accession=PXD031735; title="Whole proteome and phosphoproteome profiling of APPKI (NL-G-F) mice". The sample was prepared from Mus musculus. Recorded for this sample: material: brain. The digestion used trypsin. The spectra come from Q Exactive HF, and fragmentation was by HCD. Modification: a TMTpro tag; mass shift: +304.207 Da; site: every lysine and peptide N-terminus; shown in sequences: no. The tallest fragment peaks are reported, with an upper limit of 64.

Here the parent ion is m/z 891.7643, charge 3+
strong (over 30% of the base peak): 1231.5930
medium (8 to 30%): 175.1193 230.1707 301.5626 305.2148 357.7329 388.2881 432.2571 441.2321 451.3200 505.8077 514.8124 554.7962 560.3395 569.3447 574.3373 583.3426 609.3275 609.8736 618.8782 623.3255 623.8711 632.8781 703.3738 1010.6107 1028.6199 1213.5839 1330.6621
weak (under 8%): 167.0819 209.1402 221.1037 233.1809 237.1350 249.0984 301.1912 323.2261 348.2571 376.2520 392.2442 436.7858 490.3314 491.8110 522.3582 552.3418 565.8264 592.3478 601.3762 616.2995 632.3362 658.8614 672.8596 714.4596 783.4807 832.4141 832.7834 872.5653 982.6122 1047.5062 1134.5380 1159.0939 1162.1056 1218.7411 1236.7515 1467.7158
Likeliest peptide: ARS(+79.97)LS(+79.97)VQHVPSSQEAAEGSIR
Probability correct: 99%
Calculated monoisotopic mass: 2672.2645 Da
Precursor mass error: +2.5 ppm
Matched intensity: 47%
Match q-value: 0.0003
Protein: Neuronal acetylcholine receptor subunit alpha-4 (Chrna4, O70174)
Protein positions: 466-486
Organism: Mus musculus
Residues the ladder does not order: R2-Q7, S12-Q13, A16-E17, G18-I20
Peak assignments: 175.12 y1 | 209.14 internal HV-CO | 237.14 internal HV | 301.19 b3-H3PO4^2+ | 305.21 tag ion | 348.26 a1 | 357.73 b4-H3PO4^2+ | 376.25 b1 | 432.26 y4 | 441.23 b5-H3PO4^2+ | 554.80 b7-H3PO4^2+ | 601.38 b3-H3PO4 | 616.30 y12^2+ | 623.33 b8-H3PO4^2+ | 632.34 y6 | 672.86 b9-H3PO4^2+ | 703.37 y7 | 714.46 b4-H3PO4 | 832.41 y8 | 1047.51 y10 | 1134.54 y11 | 1213.58 y12-H2O | 1231.59 y12 | 1330.66 y13 | 1467.72 y14